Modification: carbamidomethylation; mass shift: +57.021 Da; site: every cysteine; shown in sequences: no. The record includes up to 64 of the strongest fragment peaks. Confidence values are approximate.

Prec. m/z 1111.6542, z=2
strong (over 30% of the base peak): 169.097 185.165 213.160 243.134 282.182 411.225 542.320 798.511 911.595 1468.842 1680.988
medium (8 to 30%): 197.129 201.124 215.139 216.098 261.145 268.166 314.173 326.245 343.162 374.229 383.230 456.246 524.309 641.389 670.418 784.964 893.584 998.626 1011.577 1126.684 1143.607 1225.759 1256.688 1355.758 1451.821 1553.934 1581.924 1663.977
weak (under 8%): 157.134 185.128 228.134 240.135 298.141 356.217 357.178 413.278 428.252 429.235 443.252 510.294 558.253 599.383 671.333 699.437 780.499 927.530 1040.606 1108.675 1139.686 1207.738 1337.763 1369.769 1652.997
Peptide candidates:
1) VLLSEKKISQVQDIVPALEL: 99%
Mods: none | Formula: C101H176N24O31 | Monoisotopic mass: 2221.2933 Da | Share of listed intensity explained: 84% | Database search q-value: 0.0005 | Observed mass: 2221.294 Da | Stretches of unproven order: V1-L2, Q12-D13, P16-A17, E19-L20
Annotation:
int AL-CO	157.134
int PA	169.097
int AL	185.128
a2	185.165
int VP	197.129
int LS	201.124
b2	213.160
int SQ	216.098
int QV	228.134
y2-H2O	243.134
y2	261.145
int VPA	268.166
int PAL	282.182
int ALE	314.173
b3	326.245
int VQD	343.162
y3-H2O	356.217
int QDI	357.178
y3	374.229
int PALE	411.225
b4	413.278
int ISQV	428.252
int LLSE	443.252
int VQDI	456.246
b5-H2O	524.309
b5	542.320
y6	641.389
b6	670.418
b7-H2O	780.499
b7	798.511
b8-H2O	893.584
b8	911.595
b9	998.626
b10-H2O	1108.675
b10	1126.684
b11-H2O	1207.738
b11	1225.759
b13-NH3	1451.821
b13	1468.842
a14	1553.934
b14	1581.924
a15	1652.997
b15-NH3	1663.977
b15	1680.988

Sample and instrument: The biological material was derived from Caenorhabditis elegans. The sample: strain: syp-4::ha(ie29); gfp::cosa-1(meIs8); genotype: HA-tagged SYP-4, GFP-tagged COSA-1; material: meiotic nuclei from germline; time: young adult (48 hours after L1); medium: peptone-enriched nematode growth medium with E. coli OP50; treatment: bait: anti-HA antibody (SYP-4::HA); extract: anti-HA immunoprecipitation, in-gel digestion. Digest: chymotrypsin.